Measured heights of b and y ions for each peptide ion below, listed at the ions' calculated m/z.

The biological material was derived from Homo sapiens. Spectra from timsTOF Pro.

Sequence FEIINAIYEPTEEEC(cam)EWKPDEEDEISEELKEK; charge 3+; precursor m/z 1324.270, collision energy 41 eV
277.118 100 b2
390.202 60 b3
503.286 62 b4
517.334 59 y4
617.329 48 b5
688.366 83 b6
739.349 71 y12²⁺
801.451 28 b7
845.389 87 y14²⁺
909.436 51 y15²⁺
964.514 30 b8
1002.476 75 y16²⁺
1093.556 85 b9
1104.578 57 y9
1376.602 43 b22²⁺
1585.680 28 y25²⁺

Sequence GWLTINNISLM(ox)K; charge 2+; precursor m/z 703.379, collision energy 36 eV
244.108 72 b2
294.148 29 y2
357.192 32 b3
407.232 34 y3
458.240 33 b4
494.264 51 y4
571.324 13 b5
607.348 29 y5
685.367 24 b6
721.391 39 y6
799.410 13 b7
835.434 100 y7
912.494 9 b8
948.518 28 y8
999.526 6 b9
1049.566 30 y9
1162.650 8 y10
1259.645 3 b11

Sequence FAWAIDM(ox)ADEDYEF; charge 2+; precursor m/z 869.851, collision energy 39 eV
219.113 30 b2
295.129 22 y2
405.192 42 b3
458.192 21 y3
476.229 100 b4
573.219 12 y4
589.313 75 b5
702.262 15 y5
704.340 15 b6
851.376 23 b7
888.326 13 y7
922.413 23 b8
1035.361 4 y8
1037.440 14 b9
1150.388 4 y9
1166.482 12 b10
1263.472 15 y10
1281.509 25 b11
1444.573 16 b12
1573.615 20 b13

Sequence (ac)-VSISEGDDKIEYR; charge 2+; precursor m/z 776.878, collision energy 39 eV
229.118 69 b2
338.182 69 y2
342.202 100 b3
429.234 70 b4
467.225 66 y3
558.277 79 b5
580.309 67 y4
615.298 50 b6
708.404 31 y5
823.431 50 y6
938.458 40 y7
973.447 72 b9
995.479 51 y8
1086.531 63 b10
1124.522 37 y9
1211.554 51 y10
1215.574 62 b11
1324.638 11 y11
1411.670 11 y12

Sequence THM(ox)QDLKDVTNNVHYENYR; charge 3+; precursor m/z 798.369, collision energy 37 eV
239.114 54 b2
338.182 31 y2
386.149 52 b3
441.199 85 y6²⁺
452.225 37 y3
490.733 51 y7²⁺
493.224 51 b8²⁺
514.208 53 b4
542.758 65 b9²⁺
547.754 38 y8²⁺
581.268 56 y4
593.282 25 b10²⁺
604.776 54 y9²⁺
629.235 42 b5
650.304 26 b11²⁺
655.300 26 y10²⁺
704.834 76 y11²⁺
707.325 56 b12²⁺
742.319 18 b6
744.331 61 y5
756.859 36 b13²⁺
762.347 27 y12²⁺
825.389 61 b14²⁺
826.395 61 y13²⁺
870.414 31 b7
881.390 100 y6
882.937 30 y14²⁺
940.450 33 y15²⁺
971.442 25 b16²⁺
980.458 12 y7
985.441 14 b8
1004.480 53 y16²⁺
1028.463 11 b17²⁺
1077.997 100 y17²⁺
1084.509 12 b9
1094.501 49 y8
1109.995 18 b18²⁺
1208.544 18 y9
1309.592 5 y10
1408.660 15 y11

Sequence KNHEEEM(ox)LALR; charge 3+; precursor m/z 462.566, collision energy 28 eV
288.203 39 y2
319.648 63 b5²⁺
359.240 37 y3
380.204 56 b3
472.324 83 y4
509.247 32 b4
572.277 100 y9²⁺
619.360 38 y5
629.298 9 y10²⁺
638.289 29 b5
767.332 47 b6
914.367 77 b7

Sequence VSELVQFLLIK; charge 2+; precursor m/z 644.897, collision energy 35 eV
316.150 43 b3
373.281 32 y3
429.234 100 b4
486.365 35 y4
528.303 38 b5
633.433 69 y5
656.361 28 b6
761.492 71 y6
803.430 52 b7
860.560 83 y7
916.514 8 b8
973.644 61 y8
1029.598 25 b9
1102.687 31 y9
1189.719 29 y10

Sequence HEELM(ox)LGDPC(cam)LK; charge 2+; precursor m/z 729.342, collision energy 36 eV
267.109 52 b2
396.151 21 b3
420.228 22 y3
509.235 39 b4
517.280 100 y4
632.307 39 y5
656.271 20 b5
689.329 29 y6
769.355 35 b6
802.413 22 y7
826.376 39 b7
941.403 35 b8
949.448 4 y8
1062.532 12 y9
1191.575 5 y10
1198.487 4 b10
1311.571 16 b11
1320.617 5 y11

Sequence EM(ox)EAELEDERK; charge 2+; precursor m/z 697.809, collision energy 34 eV
277.085 22 b2
303.214 16 y2
406.128 49 b3
432.257 50 y3
477.165 33 b4
547.283 100 y4
606.208 32 b5
676.326 40 y5
719.292 32 b6
789.410 63 y6
918.453 64 y7
989.490 51 y8
1118.532 49 y9
1265.568 15 y10

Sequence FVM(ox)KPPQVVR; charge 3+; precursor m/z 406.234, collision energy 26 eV
274.187 11 y2
299.687 6 y5²⁺
348.214 17 y6²⁺
373.256 15 y3
394.180 7 b3
412.261 8 y7²⁺
485.779 9 y8²⁺
501.314 13 y4
598.367 37 y5
695.420 100 y6
823.515 10 y7